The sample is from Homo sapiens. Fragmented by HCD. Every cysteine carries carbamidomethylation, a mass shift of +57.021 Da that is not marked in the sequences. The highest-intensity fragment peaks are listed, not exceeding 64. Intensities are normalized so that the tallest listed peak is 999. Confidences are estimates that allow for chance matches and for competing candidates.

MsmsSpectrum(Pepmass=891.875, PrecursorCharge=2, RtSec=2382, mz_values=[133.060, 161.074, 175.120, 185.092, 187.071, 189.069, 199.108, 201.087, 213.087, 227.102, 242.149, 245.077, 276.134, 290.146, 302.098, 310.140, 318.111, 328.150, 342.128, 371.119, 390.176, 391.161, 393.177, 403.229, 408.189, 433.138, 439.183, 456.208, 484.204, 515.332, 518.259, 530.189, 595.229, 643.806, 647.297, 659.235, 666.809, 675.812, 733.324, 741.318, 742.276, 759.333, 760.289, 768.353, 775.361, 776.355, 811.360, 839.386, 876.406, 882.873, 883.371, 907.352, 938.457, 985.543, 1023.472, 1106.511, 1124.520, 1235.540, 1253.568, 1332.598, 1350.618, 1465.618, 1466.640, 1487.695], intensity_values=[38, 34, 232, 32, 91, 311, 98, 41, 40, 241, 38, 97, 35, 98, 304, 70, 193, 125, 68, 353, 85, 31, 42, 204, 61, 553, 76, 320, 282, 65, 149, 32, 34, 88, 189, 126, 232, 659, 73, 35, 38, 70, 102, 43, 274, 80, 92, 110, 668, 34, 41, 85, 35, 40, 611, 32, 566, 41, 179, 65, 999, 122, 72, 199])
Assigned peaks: 175.12 y1 +R, 290.15 y2 +D, 403.23 y3 +I, 518.26 y4 +D, 647.30 y5 +E, 775.36 y6 +Q, 876.41 y7 +T, 1023.47 y8 +F, 1124.52 y9 +T, 1253.57 y10 +E, 1350.62 y11 +P, 675.81 y11²⁺, 733.32 y12²⁺ +D, 189.07 b2 +MG, 318.11 b3 +E, 433.14 b4 +D, 530.19 b5 +P, 659.24 b6 +E, 760.29 b7 +T, 907.35 b8 +F, 1106.51 y9-H2O, 1235.54 y10-H2O, 1332.60 y11-H2O, 666.81 y11-H2O²⁺, 742.28 b7-H2O, 161.07 a2, 882.87 precursor-H2O²⁺, 883.37 precursor-NH3²⁺, 185.09 int DP-CO, 187.07 int GE, 199.11 int PE-CO, 213.09 int DP, 227.10 int PE, 245.08 int ED, 302.10 int GED, 310.14 int PET-H2O, 328.15 int PET, 342.13 int EDP
Peptide call: MGEDPETFTQEDIDR
Confidence: 0.99
Could also be: nothing close
Mods: none
Calculated monoisotopic mass: 1781.7414 Da
Share of listed intensity explained: 76%
Backbone bonds with an ion: 13 of 14
From protein: Small ribosomal subunit protein uS9m (MRPS9, P82933)
Observed mass: 1781.735 Da